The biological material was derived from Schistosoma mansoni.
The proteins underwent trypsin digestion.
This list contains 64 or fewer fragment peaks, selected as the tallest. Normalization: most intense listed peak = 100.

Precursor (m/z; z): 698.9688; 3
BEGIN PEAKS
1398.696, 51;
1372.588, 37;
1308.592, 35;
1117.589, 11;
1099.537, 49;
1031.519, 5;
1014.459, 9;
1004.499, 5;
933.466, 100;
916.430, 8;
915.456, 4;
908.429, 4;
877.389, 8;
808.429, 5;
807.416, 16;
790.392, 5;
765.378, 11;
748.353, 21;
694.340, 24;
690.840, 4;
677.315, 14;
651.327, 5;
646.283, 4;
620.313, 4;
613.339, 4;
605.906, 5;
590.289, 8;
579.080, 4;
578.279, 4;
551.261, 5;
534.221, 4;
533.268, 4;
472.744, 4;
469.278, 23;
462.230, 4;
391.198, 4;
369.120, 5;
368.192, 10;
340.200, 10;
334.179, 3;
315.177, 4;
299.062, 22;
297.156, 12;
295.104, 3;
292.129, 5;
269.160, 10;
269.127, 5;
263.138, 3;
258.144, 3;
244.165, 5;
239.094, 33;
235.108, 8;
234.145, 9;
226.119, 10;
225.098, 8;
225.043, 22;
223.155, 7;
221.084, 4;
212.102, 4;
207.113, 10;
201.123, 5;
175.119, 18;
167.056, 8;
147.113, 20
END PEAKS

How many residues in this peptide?
It contains 23 residues.

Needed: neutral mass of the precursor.
The value is 2093.885 Da, the product of (m/z − 1.00728) and 3.

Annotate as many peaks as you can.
{"1372.588": "y16", "1308.592": "y16-CH4SO", "748.353": "y10", "147.113": "y1", "677.315": "y9", "1014.459": "y12", "877.389": "b9", "590.289": "y8", "391.198": "b3", "462.230": "b4", "533.268": "y7", "263.138": "b2"}

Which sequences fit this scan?
VYQAGGM(ox)PGGM(ox)HEASGAGGGSGK [firm, 99%]

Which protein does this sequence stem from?
Heat shock 70 kDa protein homolog (P08418), residues 607 to 629 (shared; other genes: 3).